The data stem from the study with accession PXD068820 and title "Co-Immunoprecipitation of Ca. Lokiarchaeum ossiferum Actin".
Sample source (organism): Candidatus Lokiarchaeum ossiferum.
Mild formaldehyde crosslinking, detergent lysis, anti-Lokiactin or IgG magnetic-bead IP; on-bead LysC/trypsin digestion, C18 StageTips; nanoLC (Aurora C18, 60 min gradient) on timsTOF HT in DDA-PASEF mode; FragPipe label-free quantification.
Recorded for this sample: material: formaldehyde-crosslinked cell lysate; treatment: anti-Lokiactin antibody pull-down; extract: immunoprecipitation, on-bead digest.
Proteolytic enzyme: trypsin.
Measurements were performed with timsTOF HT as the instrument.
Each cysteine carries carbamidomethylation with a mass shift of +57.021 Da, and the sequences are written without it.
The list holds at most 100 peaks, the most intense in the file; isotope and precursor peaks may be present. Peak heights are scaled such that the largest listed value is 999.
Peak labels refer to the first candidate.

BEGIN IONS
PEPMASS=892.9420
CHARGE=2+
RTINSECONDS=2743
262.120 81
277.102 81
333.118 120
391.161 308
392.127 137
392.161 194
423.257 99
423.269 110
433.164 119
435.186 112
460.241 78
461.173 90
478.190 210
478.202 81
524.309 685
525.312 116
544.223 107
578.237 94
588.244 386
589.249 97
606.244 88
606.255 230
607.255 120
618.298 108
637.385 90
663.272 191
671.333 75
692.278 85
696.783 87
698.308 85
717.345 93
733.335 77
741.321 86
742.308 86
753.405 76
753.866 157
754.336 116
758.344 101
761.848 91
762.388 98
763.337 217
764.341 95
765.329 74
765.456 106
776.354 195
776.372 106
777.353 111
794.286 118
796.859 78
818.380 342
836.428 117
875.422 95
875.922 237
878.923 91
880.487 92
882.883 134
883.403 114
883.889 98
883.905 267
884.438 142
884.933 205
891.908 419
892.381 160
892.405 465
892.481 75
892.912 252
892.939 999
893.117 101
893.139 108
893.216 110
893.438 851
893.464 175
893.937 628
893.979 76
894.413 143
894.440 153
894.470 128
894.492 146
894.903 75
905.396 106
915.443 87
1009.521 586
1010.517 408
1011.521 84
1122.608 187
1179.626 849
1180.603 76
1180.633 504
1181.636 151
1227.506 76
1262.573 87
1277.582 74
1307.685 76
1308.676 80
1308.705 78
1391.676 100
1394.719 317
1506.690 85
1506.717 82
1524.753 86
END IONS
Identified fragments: 423.257 [y3], 524.309 [y4], 637.385 [y5], 765.456 [y6], 880.487 [y7], 1009.521 [y8], 1122.608 [y9], 1179.626 [y10], 1307.685 [y11], 1394.719 [y12], 762.388 [y13^2+], 262.120 [b2], 391.161 [b3], 478.190 [b4], 606.255 [b5], 663.272 [b6], 776.354 [b7], 905.396 [b8], 1506.717 [y13-NH3], 753.866 [y13-NH3^2+], 461.173 [b4-NH3], 588.244 [b5-H2O], 758.344 [b7-H2O], 884.438 [precursor-NH3^2+], 892.939 [precursor^2+], 525.312 [y4 13C], 589.249 [b5-H2O 13C], 607.255 [b5 13C], 777.353 [b7 13C], 884.933 [precursor-NH3^2+ 13C], 1010.517 [y8 13C], 1011.521 [y8 13C2], 1180.633 [y10 13C], 1181.636 [y10 13C2]
Putative peptide: NFESQGLEDQITYIK
Confidence: 99%
Other candidates: none in contention
Monoisotopic mass: 1783.8628 Da | Precursor mass error: +3.7 ppm | Explained intensity: 47% | Cleavages seen: 11 of 14 | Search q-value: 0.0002 | Measured neutral mass: 1783.869 Da